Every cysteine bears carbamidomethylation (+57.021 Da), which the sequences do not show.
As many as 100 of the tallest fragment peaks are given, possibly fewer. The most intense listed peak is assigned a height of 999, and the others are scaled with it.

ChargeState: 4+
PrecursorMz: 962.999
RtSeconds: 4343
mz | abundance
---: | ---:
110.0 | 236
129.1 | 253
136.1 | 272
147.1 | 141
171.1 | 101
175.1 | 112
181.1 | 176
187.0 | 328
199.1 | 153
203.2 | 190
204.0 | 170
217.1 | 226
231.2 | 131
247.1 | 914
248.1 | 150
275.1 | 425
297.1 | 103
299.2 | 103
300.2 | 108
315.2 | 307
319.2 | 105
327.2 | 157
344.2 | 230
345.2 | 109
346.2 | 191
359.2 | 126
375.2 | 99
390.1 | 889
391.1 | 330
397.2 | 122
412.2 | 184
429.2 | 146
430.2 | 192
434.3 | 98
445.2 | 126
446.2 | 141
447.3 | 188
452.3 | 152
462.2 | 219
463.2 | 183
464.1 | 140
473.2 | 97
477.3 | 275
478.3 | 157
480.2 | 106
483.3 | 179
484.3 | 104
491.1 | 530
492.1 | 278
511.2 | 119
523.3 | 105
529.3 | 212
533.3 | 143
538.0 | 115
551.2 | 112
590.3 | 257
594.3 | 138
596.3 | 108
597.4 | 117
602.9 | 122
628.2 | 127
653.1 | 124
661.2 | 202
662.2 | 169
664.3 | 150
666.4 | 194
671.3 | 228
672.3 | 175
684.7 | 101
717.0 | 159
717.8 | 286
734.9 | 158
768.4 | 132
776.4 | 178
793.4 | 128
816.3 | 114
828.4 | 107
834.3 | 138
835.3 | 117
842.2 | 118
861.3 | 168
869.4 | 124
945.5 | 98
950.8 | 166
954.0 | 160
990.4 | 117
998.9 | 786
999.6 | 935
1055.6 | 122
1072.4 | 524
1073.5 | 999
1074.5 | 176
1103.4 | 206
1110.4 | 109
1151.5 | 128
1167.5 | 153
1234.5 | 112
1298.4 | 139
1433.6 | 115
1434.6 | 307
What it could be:
- ADLEKPTAYNTYTITGLPPGPIASPSEASLQAAAHPAK (confidence 99%)
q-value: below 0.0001
Precursor neutral mass: 3847.967 Da
Matched peaks:
- y21^2+, 998.9
- b2, 187.0
- y3, 315.2
- imm(Y), 136.1
- y1-H2O, 129.1
- imm(H), 110.0
- b10, 1103.4
- y8-NH3, 776.4
- y20^2+, 950.8
- b13^2+, 734.9
- y4, 452.3
- b4, 429.2
- y1, 147.1
- y6, 594.3
- y8, 793.4
- b11^2+, 602.9
- y22^2+, 1055.6
- y12^2+, 597.4
- b3, 300.2
- y5, 523.3
- y3-H2O, 297.1
- y4-H2O, 434.3

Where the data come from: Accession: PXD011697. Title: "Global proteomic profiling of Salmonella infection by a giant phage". Taxonomy: Salmonella phage SPN3US. Recorded for this sample: material: cells; medium: M9CA medium with glucose. The enzyme used for digestion was trypsin. Instrument: Orbitrap Fusion Lumos. Low-resolution MS/MS; allow 0.5 m/z on fragment masses.